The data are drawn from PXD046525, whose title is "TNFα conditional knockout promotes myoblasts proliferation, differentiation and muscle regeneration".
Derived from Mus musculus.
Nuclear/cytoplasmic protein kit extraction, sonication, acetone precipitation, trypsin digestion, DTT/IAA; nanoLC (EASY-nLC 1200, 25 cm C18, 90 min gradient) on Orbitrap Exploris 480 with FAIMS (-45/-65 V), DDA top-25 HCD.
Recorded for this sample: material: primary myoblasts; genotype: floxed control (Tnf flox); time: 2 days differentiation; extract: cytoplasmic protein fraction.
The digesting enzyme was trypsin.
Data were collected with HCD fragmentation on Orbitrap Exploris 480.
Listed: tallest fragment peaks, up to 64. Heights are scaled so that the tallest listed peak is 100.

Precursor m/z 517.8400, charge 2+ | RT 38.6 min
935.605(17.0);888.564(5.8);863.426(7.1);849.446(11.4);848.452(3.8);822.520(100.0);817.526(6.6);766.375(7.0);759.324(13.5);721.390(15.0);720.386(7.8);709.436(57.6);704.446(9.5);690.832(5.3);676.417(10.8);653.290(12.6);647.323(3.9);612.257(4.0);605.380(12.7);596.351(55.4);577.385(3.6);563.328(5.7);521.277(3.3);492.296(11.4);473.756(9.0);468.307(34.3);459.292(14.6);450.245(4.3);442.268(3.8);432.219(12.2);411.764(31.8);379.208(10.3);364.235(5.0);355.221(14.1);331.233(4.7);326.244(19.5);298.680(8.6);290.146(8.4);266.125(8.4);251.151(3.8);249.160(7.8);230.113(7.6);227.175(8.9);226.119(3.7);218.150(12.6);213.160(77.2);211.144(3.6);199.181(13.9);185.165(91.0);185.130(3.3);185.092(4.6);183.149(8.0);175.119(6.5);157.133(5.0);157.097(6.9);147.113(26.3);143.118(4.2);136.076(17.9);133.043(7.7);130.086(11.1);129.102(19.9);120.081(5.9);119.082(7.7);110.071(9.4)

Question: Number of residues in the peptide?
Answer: 9 residues.

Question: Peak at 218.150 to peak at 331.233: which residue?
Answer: Gap 113.083: leucine or isoleucine (L/I), residue mass 113.084.

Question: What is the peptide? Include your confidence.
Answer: VLLLHQLAK 99%

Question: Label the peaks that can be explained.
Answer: 110.071 [immonium H] | 129.102 [y1-18] | 130.086 [y1-17] | 147.113 [y1] | 157.133 [internal LA-28] | 185.130 [internal LA] | 185.165 [a2] | 199.181 [internal LL-28] | 213.160 [b2] | 218.150 [y2] | 227.175 [internal LL] | 251.151 [internal LH] | 266.125 [internal HQ] | 298.680 [y5(2+)] | 326.244 [b3] | 331.233 [y3] | 355.221 [y6(2+)] | 364.235 [internal LLH] | 379.208 [internal LHQ] | 411.764 [y7(2+)] | 442.268 [y4-17] | 450.245 [internal HQLA] | 459.292 [y4] | 468.307 [y8(2+)] | 492.296 [internal LLHQ] | 596.351 [y5] | 704.446 [b6] | 709.436 [y6] | 817.526 [b7] | 822.520 [y7] | 888.564 [b8] | 935.605 [y8]

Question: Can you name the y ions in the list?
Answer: y1, y2, y3, y4, y5, y6, y7 and y8.

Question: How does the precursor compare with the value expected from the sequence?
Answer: Calculation gives m/z 517.8397, hence an error of +0.6 ppm.

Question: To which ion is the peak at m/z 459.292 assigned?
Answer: The signal at m/z 459.292 is annotated y4: the last 4 residues (QLAK), charge 1+.

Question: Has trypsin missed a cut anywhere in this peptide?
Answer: Missed cleavages: none.